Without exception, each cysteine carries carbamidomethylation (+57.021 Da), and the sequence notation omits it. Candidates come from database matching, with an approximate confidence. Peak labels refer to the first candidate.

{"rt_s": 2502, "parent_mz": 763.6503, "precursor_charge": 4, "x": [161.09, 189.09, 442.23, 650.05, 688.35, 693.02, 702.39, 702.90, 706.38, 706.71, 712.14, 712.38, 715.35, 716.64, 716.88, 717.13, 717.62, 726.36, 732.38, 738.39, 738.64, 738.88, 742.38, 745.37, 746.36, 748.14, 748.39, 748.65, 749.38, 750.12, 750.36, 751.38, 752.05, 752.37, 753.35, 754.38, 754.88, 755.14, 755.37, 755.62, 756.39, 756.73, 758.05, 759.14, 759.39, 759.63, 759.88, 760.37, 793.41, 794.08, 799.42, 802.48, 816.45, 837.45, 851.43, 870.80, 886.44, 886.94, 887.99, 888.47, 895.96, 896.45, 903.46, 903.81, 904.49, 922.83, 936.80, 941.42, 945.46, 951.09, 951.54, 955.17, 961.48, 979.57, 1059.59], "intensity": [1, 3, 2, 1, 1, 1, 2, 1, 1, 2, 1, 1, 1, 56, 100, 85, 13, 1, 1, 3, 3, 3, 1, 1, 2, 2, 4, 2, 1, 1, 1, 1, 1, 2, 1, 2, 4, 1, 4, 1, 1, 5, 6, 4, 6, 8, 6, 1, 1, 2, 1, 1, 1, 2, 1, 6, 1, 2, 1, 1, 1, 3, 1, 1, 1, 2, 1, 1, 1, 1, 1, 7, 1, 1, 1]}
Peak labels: 702.39 y13(2+) | 887.99 y16(2+) | 756.73 y20(3+) | 799.42 y21(3+) | 870.80 y23(3+) | 903.81 y24(3+) | 922.83 y25(3+) | 955.17 y26(3+) | 716.64 y26(4+) | 738.39 y27(4+) | 189.09 b2 | 442.23 b5 | 851.43 b24(3+) | 161.09 a2 | 759.14 precursor-H2O(4+) | 759.39 precursor-NH3(4+) | 716.88 y26(4+) M+1 | 717.13 y26(4+) M+2 | 738.64 y27(4+) M+1
Peptide matches: {"TSPGVTLQPCHVEELGVAGNIVRHIPDR": "very likely"}
Elemental formula: C131H215N41O41S
Calculated mass: 3050.5720 Da
Precursor error: +0.0 ppm
Share of listed intensity explained: 73%
Stretches of unproven order: T6-L7, P9-V12, E13-L15, G16-H24, I25-R28

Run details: The sample: run type: standard. Fragmentation was carried out by HCD. No biological sample was used; the peptides were synthesised.